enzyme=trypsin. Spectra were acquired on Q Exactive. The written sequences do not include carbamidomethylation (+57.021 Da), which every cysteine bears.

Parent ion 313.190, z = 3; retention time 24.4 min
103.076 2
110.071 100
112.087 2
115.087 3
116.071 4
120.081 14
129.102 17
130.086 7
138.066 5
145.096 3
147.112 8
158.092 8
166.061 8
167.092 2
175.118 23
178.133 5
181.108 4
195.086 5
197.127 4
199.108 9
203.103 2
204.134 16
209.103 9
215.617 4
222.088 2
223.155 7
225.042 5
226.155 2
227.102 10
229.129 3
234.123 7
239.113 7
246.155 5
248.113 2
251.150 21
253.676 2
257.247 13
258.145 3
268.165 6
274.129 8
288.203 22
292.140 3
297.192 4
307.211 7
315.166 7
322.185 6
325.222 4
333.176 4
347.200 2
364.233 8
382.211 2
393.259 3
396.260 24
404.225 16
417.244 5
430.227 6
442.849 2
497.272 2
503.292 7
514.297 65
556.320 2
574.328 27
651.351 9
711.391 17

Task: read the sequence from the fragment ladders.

Precursor at m/z 313.190 and 3+, hence neutral mass 936.548 Da.

y series, read from the C-terminus, starting from water plus a proton (19.018):
y1 175.118: +156.100 = R
y2 246.155: +71.037 = A
y3 347.200: +101.045 = T
y4 404.225: +57.025 = G
y5 503.292: +99.067 = V
y6 574.328: +71.036 = A
y7 711.391: +137.063 = H
From the last y ion to the intact peptide (MH+): 226.16 = possibly L/I + L/I

These singly charged ions give only part of the sequence: [226.16]HAVGTAR.

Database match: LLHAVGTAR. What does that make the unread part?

226.16: LL, 226.168 by calculation
Total: 936.550 Da calculated, 936.548 Da from the precursor.

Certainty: 99%
Fragment matches: 175.12 y1, 246.16 y2, 347.20 y3, 404.23 y4, 503.29 y5, 574.33 y6, 711.39 y7, 364.23 b3, 158.09 y1-NH3, 229.13 y2-NH3, 556.32 y6-H2O, 258.15 internal VGT, 322.19 internal LHA, 110.07 immonium H, 112.09 immonium R-NH3